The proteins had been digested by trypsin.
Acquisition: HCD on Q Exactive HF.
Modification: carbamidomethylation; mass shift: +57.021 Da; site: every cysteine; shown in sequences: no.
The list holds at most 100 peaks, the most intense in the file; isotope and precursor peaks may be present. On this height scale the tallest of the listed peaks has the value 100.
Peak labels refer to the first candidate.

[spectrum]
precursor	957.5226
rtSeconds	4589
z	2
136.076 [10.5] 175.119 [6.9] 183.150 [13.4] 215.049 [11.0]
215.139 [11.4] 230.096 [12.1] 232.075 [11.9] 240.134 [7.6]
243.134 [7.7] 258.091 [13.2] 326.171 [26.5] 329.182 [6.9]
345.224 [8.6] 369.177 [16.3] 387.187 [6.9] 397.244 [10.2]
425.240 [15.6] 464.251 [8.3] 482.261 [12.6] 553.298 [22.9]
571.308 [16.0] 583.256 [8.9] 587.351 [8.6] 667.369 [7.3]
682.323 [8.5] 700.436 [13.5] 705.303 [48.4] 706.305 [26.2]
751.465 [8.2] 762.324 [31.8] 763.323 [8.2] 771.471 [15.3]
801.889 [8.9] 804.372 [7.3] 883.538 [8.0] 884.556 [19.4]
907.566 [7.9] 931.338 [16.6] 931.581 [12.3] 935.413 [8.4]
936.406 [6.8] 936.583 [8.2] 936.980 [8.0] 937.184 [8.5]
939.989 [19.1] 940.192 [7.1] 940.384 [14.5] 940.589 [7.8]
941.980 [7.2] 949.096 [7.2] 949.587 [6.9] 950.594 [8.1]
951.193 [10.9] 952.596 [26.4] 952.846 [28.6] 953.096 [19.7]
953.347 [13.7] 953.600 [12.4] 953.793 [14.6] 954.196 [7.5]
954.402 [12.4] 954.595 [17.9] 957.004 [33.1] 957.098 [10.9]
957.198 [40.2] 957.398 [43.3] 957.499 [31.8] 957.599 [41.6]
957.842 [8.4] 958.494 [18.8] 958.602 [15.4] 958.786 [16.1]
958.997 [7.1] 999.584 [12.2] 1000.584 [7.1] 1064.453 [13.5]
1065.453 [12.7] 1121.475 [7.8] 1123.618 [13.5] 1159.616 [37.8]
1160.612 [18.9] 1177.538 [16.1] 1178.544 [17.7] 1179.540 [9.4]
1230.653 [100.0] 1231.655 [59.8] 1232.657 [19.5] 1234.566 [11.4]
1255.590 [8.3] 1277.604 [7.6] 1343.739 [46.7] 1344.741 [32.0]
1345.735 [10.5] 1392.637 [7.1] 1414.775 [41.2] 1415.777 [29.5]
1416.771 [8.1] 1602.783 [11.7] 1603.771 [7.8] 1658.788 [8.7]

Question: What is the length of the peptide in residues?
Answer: The peptide has 18 residues.

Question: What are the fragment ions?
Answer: 175.119 y1 | 345.224 y3 | 587.351 y5 | 700.436 y6 | 771.471 y7 | 884.556 y8 | 999.584 y9 | 1159.616 y10 | 1230.653 y11 | 1343.739 y12 | 1414.775 y13 | 243.134 b2 | 387.187 b4 | 571.308 b6 | 369.177 b4-H2O | 482.261 b5-H2O | 553.298 b6-H2O | 215.139 a2 | 329.182 int. GSLA | 1000.584 y9 13C | 1160.612 y10 13C | 1231.655 y11 13C | 1232.657 y11 13C2 | 1344.741 y12 13C | 1345.735 y12 13C2 | 1415.777 y13 13C | 1416.771 y13 13C2

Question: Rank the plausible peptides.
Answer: ELGSLAIACDIALELGLR [99%]

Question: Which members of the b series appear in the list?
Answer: b2, b4 and b6.

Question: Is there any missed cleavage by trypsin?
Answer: Missed sites: 0.

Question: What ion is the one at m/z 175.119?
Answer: For m/z 175.119, the assignment is y1: the last residue (R), charge 1+.

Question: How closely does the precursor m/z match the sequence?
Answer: The expected m/z is 957.5219, making the error +0.8 ppm.